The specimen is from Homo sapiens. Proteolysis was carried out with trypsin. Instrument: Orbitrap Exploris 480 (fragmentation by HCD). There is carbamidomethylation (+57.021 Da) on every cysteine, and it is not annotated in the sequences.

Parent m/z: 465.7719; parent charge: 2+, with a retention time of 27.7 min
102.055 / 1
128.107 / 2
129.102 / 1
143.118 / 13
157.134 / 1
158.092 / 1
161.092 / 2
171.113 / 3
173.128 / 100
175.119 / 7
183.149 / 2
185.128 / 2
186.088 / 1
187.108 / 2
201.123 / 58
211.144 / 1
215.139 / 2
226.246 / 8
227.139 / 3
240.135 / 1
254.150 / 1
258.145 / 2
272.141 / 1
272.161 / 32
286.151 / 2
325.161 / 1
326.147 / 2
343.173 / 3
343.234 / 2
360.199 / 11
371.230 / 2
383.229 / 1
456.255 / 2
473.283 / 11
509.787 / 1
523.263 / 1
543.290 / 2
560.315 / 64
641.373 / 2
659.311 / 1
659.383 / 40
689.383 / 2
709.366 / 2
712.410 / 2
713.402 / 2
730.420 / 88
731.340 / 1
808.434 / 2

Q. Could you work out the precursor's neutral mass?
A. Applying (m/z − 1.00728) × 2 yields 929.529 Da.

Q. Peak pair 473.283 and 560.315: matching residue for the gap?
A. The spacing comes out at 87.032. That corresponds to serine (S), residue mass 87.032.

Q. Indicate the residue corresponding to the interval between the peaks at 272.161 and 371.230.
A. A difference of 99.069 is observed; it matches valine (V), residue mass 99.068.

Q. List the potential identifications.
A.
  SLAVSLGQR (confidence 0.99)

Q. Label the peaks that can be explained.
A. y(1) 175.119; y(3) 360.199; y(4) 473.283; y(5) 560.315; y(6) 659.383; y(7) 730.420; b(2) 201.123; b(3) 272.161; b(4) 371.230; y(1)-NH3 158.092; y(2)-NH3 286.151; y(3)-NH3 343.173; y(4)-NH3 456.255; y(5)-NH3 543.290; y(6)-H2O 641.373; y(7)-H2O 712.410; b(3)-H2O 254.150; a(2) 173.128; a(4) 343.234; int. AV-CO 143.118; int. LA-CO 157.134; int. AV 171.113; int. LA 185.128; int. GQ 186.088; int. VS 187.108; int. AVS-H2O 240.135; int. AVS 258.145

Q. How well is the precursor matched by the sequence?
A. Theoretical m/z 465.7720; mass error -0.2 ppm.

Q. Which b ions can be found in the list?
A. b2, b3 and b4.

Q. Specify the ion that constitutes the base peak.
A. The peak at m/z 173.128 belongs to a(2), i.e. the first 2 residues (SL), charge 1+, minus CO.

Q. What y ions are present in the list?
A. y1, y3, y4, y5, y6 and y7.